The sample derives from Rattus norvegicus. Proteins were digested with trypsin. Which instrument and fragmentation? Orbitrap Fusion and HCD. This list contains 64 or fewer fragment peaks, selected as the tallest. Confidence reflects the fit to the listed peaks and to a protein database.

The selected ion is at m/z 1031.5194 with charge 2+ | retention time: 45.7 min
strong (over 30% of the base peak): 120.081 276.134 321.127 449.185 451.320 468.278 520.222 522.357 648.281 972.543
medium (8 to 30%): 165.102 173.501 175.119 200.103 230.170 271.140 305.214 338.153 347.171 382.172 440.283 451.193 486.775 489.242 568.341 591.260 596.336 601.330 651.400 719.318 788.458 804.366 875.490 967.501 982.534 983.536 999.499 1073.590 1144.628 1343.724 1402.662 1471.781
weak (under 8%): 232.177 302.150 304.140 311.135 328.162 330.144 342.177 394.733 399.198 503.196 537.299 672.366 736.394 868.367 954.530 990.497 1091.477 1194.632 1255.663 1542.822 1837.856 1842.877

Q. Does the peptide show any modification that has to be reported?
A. Yes, list acetylation on the N-terminus and a TMTpro tag on K17.

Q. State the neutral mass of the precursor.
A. With 1.00728 as the proton mass, (m/z − 1.00728) × 2 = 2061.024 Da.

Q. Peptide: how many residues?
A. 17 residues.

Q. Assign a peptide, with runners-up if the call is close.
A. [+42.0106]-MFQAAGAAQATPSHEAK[+304.2071]
Posterior probability: 99%

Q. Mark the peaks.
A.
- FQ internal, 276.134
- y6, 972.543
- b4, 520.222
- b3, 449.185
- Imm-F, 120.081
- y2, 522.357
- b6, 648.281
- y1, 451.320
- b2, 321.127
- b5, 591.260
- y3, 651.400
- FQA internal, 347.171
- y4, 788.458
- y7, 1073.590
- intact tag, 305.214
- QA internal, 200.103
- y8, 1144.628
- b7, 719.318
- QAA internal, 271.140
- y10, 1343.724
- y12, 1471.781
- y5, 875.490
- PSHE internal, 451.193
- y6-H2O, 954.530
- QAAG internal, 328.162
- AAQA internal, 342.177
- b4-NH3, 503.196
- y9-NH3, 1255.663
- y10^2, 672.366
- y13, 1542.822
- y12^2, 736.394

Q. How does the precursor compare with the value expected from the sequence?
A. Calc. m/z 1031.5210, error -1.5 ppm.

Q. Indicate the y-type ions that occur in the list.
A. y1, y2, y3, y4, y5, y6, y7, y8, y10, y12 and y13.

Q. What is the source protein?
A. LIM domain-containing protein 2 (Limd2, Q4KM31), residues 1 to 17.